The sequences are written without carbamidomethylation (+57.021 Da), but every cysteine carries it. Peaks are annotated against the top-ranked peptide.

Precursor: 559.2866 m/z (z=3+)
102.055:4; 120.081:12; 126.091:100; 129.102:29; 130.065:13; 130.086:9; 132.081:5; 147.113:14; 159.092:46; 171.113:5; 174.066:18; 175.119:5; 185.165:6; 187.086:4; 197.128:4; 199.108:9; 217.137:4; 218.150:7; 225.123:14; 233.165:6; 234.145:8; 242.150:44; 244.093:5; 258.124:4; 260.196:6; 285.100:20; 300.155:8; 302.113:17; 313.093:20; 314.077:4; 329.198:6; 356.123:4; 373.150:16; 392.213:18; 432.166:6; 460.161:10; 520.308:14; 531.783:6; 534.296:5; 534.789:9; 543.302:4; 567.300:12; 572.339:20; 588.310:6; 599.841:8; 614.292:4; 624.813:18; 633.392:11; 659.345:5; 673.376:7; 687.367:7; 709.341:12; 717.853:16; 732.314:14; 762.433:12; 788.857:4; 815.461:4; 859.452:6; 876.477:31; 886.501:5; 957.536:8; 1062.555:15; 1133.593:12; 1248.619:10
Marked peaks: 147.113 [y1] | 234.145 [y2] | 392.213 [y4] | 520.308 [y5] | 633.392 [y6] | 762.433 [y7] | 876.477 [y8] | 1062.555 [y9] | 531.783 [y9 2+] | 1133.593 [y10] | 567.300 [y10 2+] | 1248.619 [y11] | 624.813 [y11 2+] | 717.853 [y12 2+] | 242.150 [b2] | 614.292 [b5] | 129.102 [y1-H2O] | 130.086 [y1-NH3] | 859.452 [y8-NH3] | 709.341 [y12-NH3 2+] | 225.123 [b2-NH3] | 244.093 [internal-NE] | 258.124 [internal-AW] | 302.113 [internal-WD] | 373.150 [internal-WDA] | 102.055 [imm(E)] | 126.091 [imm(K(ac)-NH3)]
Ranking:
- AK[+42.0106]WDAWNELKGTSK: 0.90
Mods: acetylation on K2
Molecular formula: C76H114N20O23
Theoretical neutral mass: 1674.8366 Da
Mass error: +0.8 ppm
Explained intensity: 58%
Bonds covered: 11 of 13
Taxon: Homo sapiens

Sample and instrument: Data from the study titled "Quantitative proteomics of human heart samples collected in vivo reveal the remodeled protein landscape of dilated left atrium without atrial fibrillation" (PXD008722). The sample was taken from Homo sapiens. Sample details: material: right atrium biopsy; clinical group: mitral valve regurgitation; fraction: 1. The digest was prepared with trypsin. Fragmentation was carried out by HCD, with Q Exactive as the instrument.